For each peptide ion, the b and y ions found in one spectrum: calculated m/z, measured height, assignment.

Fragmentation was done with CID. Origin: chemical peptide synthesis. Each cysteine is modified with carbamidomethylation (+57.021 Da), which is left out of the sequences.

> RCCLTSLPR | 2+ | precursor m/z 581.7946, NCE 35
175.119   3.0 y1
272.172   6.0 y2
317.139   1.0 b2
385.256   3.0 y3
389.670   1.0 b6++
446.212   2.0 b7++
472.288   3.0 y4
477.170   2.0 b3
494.739   3.0 b8++
503.744   3.0 y8++
573.336   100.0 y5
590.254   2.0 b4
686.420   3.0 y6
691.301   4.0 b5
778.333   5.0 b6
846.450   7.0 y7
891.418   26.0 b7
988.470   5.0 b8
1006.481   14.0 y8

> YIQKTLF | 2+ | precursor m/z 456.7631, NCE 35
166.086   18.0 y1
277.155   25.0 b2
318.689   19.0 y5++
374.224   21.0 b6++
375.231   8.0 y6++
405.213   5.0 b3
508.313   29.0 y4
636.372   100.0 y5
747.440   26.0 b6
749.456   10.0 y6

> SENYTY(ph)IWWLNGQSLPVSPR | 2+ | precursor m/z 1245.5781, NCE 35
359.204   9.0 y3
458.272   1.0 y4
494.188   2.0 b4
555.325   100.0 y5
595.236   1.0 b5
668.409   17.0 y6
755.441   25.0 y7
838.266   11.0 b6
883.500   6.0 y8
940.521   36.0 y9
948.464   1.0 y15++
951.350   17.0 b7
998.988   2.0 y16++
1054.564   51.0 y10
1080.519   7.0 y17++
1137.429   22.0 b8
1167.648   44.0 y11
1202.062   2.0 y19++
1323.508   13.0 b9
1353.727   46.0 y12
1436.592   20.0 b10
1539.807   31.0 y13
1550.635   6.0 b11
1607.657   2.0 b12
1652.891   13.0 y14
1735.715   6.0 b13
1822.747   3.0 b14
1895.920   1.0 y15
1935.831   12.0 b15

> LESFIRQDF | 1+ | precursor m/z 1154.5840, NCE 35
746.420   14.0 b6
825.425   3.0 y6
874.478   7.0 b7
912.457   41.0 y7
989.505   100.0 b8

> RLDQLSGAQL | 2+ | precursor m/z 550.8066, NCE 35
260.160   16.0 y2
270.192   2.0 b2
313.685   2.0 b5++
331.198   4.0 y3
357.201   2.0 b6++
385.219   2.0 b3
385.711   2.0 b7++
388.219   8.0 y4
421.230   53.0 b8++
475.251   23.0 y5
485.259   100.0 b9++
513.278   8.0 b4
588.335   6.0 y6
626.362   36.0 b5
713.394   28.0 b6
716.394   2.0 y7
770.416   14.0 b7
831.421   4.0 y8
841.453   50.0 b8
969.511   13.0 b9

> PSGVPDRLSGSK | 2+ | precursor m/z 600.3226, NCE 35
185.092   3.0 b2
242.114   12.0 b3
291.166   3.0 y3
341.182   21.0 b4
378.198   3.0 y4
430.235   6.0 y8++
479.769   1.0 y9++
491.282   2.0 y5
508.280   11.0 y10++
527.270   2.0 b11++
551.796   14.0 y11++
553.262   7.0 b6
647.383   12.0 y6
709.363   2.0 b7
762.410   2.0 y7
822.447   2.0 b8
859.463   100.0 y8
909.479   2.0 b9
958.532   2.0 y9
966.500   3.0 b10
1015.553   6.0 y10
1053.532   4.0 b11
1102.585   5.0 y11

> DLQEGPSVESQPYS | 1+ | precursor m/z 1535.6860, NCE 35
543.241   1.8 b5
581.257   10.7 y5
710.299   10.7 y6
727.326   3.6 b7
809.368   42.8 y7
826.394   25.0 b8
896.400   3.6 y8
955.437   28.6 b9
993.452   16.1 y9
1042.469   21.4 b10
1050.474   25.0 y10
1170.527   100.0 b11
1179.516   10.7 y11
1267.580   3.6 b12
1307.575   5.4 y12
1430.643   5.4 b13

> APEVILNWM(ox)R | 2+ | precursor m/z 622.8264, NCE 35
298.140   20.0 b3
322.154   8.0 y2
368.184   1.0 y5++
397.208   31.0 b4
424.726   2.0 y6++
474.260   1.0 y7++
508.234   30.0 y3
510.292   47.0 b5
538.781   3.0 y8++
587.308   45.0 y9++
735.361   100.0 y5
737.419   12.0 b7
848.445   81.0 y6
923.499   2.0 b8
947.513   23.0 y7
1070.534   7.0 b9
1076.556   13.0 y8

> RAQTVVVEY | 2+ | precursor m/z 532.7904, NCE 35
182.081   12.0 y1
229.130   9.0 b4++
311.124   6.0 y2
328.198   2.0 b6++
356.204   3.0 b3
377.732   16.0 b7++
410.192   8.0 y3
442.253   100.0 b8++
457.252   1.0 b4
509.261   2.0 y4
655.389   28.0 b6
754.457   28.0 b7
883.500   4.0 b8

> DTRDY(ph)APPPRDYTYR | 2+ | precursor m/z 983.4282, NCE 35
373.183   2.0 b3
488.210   7.0 b4
498.695   2.0 b8++
602.293   10.0 y4
625.272   2.0 b10++
682.785   2.0 b11++
717.320   2.0 y5
731.240   2.0 b5
797.340   1.0 y12++
802.277   3.0 b6
896.372   2.0 b14++
925.915   100.0 y14++
1164.580   3.0 y9
1249.536   2.0 b10
1364.563   8.0 b11
1478.646   8.0 y11